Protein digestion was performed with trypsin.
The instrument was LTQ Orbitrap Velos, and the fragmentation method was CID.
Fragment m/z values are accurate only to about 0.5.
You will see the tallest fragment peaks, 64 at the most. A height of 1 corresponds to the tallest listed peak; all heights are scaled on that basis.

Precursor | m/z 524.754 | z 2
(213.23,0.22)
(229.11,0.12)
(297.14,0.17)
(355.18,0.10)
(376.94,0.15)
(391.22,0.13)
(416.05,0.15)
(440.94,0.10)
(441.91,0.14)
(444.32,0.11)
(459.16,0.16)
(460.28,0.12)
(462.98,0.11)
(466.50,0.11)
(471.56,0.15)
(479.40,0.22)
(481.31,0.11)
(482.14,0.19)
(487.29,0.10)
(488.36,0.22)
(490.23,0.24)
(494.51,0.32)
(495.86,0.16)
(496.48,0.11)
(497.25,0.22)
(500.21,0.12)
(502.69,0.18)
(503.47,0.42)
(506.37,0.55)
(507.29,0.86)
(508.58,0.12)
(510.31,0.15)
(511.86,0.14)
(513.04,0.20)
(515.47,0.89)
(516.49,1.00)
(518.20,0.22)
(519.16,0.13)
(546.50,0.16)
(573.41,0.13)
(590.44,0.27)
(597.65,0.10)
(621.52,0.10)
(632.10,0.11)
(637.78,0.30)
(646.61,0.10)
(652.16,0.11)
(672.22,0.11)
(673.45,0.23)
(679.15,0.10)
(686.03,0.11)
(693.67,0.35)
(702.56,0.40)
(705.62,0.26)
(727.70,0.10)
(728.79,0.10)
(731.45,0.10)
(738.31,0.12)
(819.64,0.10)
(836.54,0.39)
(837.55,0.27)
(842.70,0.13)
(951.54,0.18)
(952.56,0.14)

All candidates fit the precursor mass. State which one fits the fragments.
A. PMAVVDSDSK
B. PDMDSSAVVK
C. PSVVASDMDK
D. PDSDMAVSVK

The answer is B. Matched b and y ions per candidate: 2 for A, 9 for B, 2 for C and 5 for D.

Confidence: 99%
Assigned peaks:
- 213.23: b2
- 459.16: b4
- 503.47: y5
- 515.47: precursor-H2O²⁺
- 573.41: y6-NH3
- 590.44: y6
- 705.62: y7
- 836.54: y8
- 837.55: y8 isotope
- 951.54: y9
- 952.56: y9 isotope